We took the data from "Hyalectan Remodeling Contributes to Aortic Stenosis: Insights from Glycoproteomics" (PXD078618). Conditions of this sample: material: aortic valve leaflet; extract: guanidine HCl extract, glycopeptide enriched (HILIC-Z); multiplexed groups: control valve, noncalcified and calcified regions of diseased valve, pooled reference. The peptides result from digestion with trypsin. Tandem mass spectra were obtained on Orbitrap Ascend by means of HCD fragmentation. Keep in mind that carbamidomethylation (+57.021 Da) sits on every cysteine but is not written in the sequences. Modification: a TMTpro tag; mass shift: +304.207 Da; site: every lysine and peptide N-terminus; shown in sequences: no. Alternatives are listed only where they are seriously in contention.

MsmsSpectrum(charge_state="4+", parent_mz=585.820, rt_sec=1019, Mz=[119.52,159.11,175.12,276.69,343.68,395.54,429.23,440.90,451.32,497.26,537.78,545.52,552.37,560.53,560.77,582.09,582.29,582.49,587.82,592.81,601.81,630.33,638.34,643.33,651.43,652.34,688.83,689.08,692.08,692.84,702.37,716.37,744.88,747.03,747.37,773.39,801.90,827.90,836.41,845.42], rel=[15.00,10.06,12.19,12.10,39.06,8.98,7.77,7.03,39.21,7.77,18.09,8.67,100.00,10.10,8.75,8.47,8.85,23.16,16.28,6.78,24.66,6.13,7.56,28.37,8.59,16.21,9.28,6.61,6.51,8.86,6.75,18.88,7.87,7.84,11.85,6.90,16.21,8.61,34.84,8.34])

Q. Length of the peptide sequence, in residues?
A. Residues: 18.

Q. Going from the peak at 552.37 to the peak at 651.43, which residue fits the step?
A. They sit 99.06 apart, and that matches valine (V) (residue mass 99.07).

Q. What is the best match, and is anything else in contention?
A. GRASSHSSQTQGGGSVTK
Probability correct: 0.99

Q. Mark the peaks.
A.
451.32: y1
552.37: y2
276.69: y2^2
651.43: y3
537.78: b8^2
601.81: b9^2
652.34: b10^2
716.37: b11^2
744.88: b12^2
773.39: b13^2
801.90: b14^2
845.42: b15^2
592.81: b9-H2O^2
643.33: b10-H2O^2
836.41: b15-H2O^2

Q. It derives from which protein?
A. Prelamin-A/C (LMNA, P02545), residues 400 to 417.

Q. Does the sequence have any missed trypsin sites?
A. Missed cleavages: 1; C-terminal to R2.

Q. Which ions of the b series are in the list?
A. b8, b9, b10, b11, b12, b13, b14 and b15.